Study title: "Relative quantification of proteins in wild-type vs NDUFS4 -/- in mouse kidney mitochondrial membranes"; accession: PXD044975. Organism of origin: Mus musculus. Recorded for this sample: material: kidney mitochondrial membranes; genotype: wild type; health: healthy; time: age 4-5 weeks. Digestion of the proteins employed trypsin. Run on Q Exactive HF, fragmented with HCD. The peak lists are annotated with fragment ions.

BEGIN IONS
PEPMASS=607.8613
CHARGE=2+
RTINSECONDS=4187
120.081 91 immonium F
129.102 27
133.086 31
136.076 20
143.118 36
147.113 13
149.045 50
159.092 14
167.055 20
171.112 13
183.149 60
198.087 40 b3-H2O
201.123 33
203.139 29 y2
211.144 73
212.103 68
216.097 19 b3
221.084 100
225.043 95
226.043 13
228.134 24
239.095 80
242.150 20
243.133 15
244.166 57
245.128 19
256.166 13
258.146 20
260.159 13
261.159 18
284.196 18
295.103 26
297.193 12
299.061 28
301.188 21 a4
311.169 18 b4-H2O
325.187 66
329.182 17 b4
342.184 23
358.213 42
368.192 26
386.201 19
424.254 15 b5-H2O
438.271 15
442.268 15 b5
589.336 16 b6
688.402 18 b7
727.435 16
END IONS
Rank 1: ASGLLFVPNILA, 99%
Modified residues: none
Molecular formula: C58H95N13O15
Calculated monoisotopic mass: 1213.7071 Da
Precursor mass error: +0.8 ppm
Explained intensity: 19%
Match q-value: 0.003
Protein's organism: Mus musculus
Peptide ends: one end was not made by the enzyme